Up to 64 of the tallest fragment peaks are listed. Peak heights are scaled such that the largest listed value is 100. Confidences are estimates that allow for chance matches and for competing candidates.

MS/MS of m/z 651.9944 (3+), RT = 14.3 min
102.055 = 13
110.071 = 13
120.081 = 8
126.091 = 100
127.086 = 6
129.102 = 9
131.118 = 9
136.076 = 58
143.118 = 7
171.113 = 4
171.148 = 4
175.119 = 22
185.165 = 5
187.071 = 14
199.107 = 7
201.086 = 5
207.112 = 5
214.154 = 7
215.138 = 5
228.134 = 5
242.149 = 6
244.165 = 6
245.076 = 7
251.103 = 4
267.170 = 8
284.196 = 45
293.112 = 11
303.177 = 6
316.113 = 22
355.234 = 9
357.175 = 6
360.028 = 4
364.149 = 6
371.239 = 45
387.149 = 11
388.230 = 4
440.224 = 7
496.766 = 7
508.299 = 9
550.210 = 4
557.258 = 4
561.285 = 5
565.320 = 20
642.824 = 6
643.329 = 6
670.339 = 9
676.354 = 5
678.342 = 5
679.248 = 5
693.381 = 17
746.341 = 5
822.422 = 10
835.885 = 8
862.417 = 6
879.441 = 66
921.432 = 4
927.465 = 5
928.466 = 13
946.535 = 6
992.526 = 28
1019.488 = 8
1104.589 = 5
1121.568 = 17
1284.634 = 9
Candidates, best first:
- LK(+42.01)ADEAYEIGEQGHPVR (firm)
Elemental formula: C85H132N24O29; Matched intensity: 82%; Order not shown by the fragments: L1-K2, D4-E5, P15-V16
Fragment annotation: 175.119 (y1), 371.239 (y3), 508.299 (y4), 565.320 (y5), 693.381 (y6), 822.422 (y7), 879.441 (y8), 440.224 (y8++), 992.526 (y9), 496.766 (y9++), 1121.568 (y10), 561.285 (y10++), 1284.634 (y11), 642.824 (y11++), 678.342 (y12++), 835.885 (y15++), 284.196 (b2), 355.234 (b3), 670.339 (b6), 676.354 (y6-NH3), 862.417 (y8-NH3), 267.170 (b2-NH3), 171.113 (internal IG), 187.071 (internal AD), 201.086 (internal EA), 214.154 (internal K(+42.01)A-CO), 242.149 (internal K(+42.01)A), 245.076 (internal DE), 293.112 (internal YE), 316.113 (internal ADE), 357.175 (internal K(+42.01)AD), 364.149 (internal EAY), 387.149 (internal ADEA), 102.055 (E immonium), 110.071 (H immonium), 126.091 (K(ac)-NH3 immonium), 136.076 (Y immonium), 143.118 (K(ac) immonium), 643.329 (y11++ isotope)

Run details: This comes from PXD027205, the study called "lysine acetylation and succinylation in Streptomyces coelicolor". Species of origin: Streptomyces coelicolor. Sample conditions: strain: M145; material: mycelium cells; medium: TSB with 50 mM glucose; time: log phase, 2 days. Proteolysis: trypsin. Instrument: Q Exactive HF-X, HCD.